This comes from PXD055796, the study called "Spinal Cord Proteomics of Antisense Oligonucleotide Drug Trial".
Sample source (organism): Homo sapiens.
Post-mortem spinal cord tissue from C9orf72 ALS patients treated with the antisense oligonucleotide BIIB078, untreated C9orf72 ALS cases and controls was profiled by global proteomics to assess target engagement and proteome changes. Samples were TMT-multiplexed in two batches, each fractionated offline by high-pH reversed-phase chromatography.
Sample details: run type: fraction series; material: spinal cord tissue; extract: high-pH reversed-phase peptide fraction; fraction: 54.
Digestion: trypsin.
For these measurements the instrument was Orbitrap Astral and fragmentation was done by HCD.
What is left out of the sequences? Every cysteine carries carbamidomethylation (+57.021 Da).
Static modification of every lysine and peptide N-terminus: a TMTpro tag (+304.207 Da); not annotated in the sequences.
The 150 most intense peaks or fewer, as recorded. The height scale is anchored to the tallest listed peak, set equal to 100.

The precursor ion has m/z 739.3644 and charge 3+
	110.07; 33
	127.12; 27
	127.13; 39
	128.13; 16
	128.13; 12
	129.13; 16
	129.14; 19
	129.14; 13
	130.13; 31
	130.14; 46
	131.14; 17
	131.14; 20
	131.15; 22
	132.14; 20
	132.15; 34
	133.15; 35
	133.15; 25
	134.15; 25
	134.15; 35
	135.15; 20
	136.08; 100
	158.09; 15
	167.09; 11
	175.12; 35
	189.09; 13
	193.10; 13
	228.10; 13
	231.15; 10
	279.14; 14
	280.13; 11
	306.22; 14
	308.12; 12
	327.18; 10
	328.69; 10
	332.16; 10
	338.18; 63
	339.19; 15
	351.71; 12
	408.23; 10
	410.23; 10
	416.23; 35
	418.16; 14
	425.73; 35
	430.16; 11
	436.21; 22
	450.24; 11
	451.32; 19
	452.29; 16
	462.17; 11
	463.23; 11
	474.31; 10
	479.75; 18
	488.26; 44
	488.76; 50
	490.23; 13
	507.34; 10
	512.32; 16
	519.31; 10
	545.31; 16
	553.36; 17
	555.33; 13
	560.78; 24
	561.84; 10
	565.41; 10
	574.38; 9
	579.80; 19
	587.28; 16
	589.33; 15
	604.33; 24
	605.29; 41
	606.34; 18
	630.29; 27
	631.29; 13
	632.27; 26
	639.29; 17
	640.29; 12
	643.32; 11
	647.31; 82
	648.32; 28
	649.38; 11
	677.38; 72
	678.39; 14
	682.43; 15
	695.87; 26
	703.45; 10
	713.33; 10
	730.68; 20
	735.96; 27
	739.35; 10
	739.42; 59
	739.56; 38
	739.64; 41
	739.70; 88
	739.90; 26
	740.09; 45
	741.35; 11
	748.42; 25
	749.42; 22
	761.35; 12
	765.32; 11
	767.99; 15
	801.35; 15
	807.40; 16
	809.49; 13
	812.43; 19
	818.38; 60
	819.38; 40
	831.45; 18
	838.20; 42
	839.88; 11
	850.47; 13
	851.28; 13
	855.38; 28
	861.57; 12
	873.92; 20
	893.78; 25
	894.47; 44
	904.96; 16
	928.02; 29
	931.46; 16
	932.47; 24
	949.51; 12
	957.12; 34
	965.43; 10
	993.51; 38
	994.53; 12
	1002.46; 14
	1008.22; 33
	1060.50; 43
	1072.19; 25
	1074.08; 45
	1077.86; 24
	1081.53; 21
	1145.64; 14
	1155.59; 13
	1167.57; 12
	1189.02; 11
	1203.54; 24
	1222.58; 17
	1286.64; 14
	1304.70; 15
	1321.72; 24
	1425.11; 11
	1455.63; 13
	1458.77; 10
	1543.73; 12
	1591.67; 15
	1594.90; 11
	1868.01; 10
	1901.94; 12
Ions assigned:
m/z 175.12: y1
m/z 338.18: y2
m/z 647.31: y5
m/z 761.35: y6
m/z 818.38: y7
m/z 931.46: y8
m/z 1060.50: y9
m/z 519.31: b2
m/z 606.34: b3
m/z 677.38: b4
m/z 748.42: b5
m/z 993.51: b8
m/z 158.09: y1-NH3
m/z 630.29: y5-NH3
m/z 801.35: y7-NH3
m/z 632.27: y11-NH3++
m/z 831.45: b6-H2O
m/z 649.38: a4
m/z 308.12: int(SGY)
m/z 136.08: immonium Y
m/z 127.12: reporter
m/z 127.13: reporter
m/z 128.13: reporter
m/z 128.13: reporter
m/z 129.13: reporter
m/z 129.14: reporter
m/z 129.14: reporter
m/z 130.13: reporter
m/z 130.14: reporter
m/z 131.14: reporter
m/z 131.14: reporter
m/z 131.15: reporter
m/z 132.14: reporter
m/z 132.15: reporter
m/z 133.15: reporter
m/z 133.15: reporter
m/z 134.15: reporter
m/z 134.15: reporter
m/z 135.15: reporter
m/z 631.29: y5-NH3 M+1
m/z 648.32: y5 M+1
m/z 678.39: b4 M+1
m/z 819.38: y7 M+1
Possible identities:
1) VDSAATSGYEIGNPPDYR (99%)
Chemical formula: C90[13C]7H147N23[15N]2O34
Calculated monoisotopic mass: 2215.0718 Da
Mass error: -0.2 ppm
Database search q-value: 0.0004
Species: Homo sapiens
Measured neutral mass: 2215.071 Da
Stretches of unproven order: V1-D2, T6-G8, P14-D16